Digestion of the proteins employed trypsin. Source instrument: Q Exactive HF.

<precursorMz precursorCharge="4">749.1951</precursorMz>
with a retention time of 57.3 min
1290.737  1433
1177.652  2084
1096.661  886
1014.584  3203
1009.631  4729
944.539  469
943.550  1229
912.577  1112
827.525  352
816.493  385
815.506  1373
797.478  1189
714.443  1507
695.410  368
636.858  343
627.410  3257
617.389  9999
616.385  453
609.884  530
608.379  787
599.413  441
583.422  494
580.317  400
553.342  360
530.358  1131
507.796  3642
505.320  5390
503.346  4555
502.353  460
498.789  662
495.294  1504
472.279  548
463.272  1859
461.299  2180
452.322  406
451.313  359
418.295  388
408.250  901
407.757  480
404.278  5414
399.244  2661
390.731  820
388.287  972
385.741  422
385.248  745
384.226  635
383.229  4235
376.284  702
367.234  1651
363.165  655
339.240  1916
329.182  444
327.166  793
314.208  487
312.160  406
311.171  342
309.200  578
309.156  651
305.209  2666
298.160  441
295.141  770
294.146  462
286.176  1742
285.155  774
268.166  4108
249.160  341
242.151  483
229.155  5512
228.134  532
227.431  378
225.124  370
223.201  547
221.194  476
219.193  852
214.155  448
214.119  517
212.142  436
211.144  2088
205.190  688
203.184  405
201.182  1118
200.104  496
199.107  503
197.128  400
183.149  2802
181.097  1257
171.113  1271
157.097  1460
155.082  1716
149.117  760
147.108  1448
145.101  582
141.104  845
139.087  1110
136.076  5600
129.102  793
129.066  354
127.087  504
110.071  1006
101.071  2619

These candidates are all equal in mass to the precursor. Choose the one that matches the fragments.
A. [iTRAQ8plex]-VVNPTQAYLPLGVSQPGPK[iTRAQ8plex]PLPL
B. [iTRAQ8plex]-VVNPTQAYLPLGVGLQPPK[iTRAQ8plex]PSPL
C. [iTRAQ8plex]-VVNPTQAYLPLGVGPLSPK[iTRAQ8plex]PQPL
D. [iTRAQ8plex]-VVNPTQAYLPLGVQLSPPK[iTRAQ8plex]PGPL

Answer: D

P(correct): 99%
Peak assignments:
  101.07 Imm-Q
  127.09 internal-PG-CO
  129.10 internal-GV-CO
  136.08 Imm-Y
  155.08 internal-PG
  157.10 internal-GV
  171.11 internal-LG
  181.10 internal-PT-H2O
  199.11 internal-PT
  200.10 internal-QA
  211.14 y2-H2O
  214.12 internal-VN
  214.16 internal-QL-CO
  228.13 internal-VQ
  229.16 y2
  242.15 internal-QL
  268.17 y3-H2O
  285.16 internal-GVQ
  286.18 y3
  305.21 tag ion
  309.16 internal-PTQ-H2O
  311.17 internal-VNP
  327.17 internal-PTQ
  329.18 internal-QLS
  363.17 internal-QAY
  367.23 internal-PLGV
  376.28 a1
  383.23 y4
  404.28 b1
  495.29 internal-PLGVQ
  503.35 b2
  505.32 y7²⁺
  530.36 internal-PK[iTRAQ8plex]
  608.38 internal-PLGVQL
  617.39 b3
  627.41 internal-PPK[iTRAQ8plex]
  714.44 b4
  797.48 b5-H2O
  912.58 y6
  943.55 b6
  1009.63 y7
  1014.58 b7
  1096.66 y8
  1177.65 b8
  1290.74 b9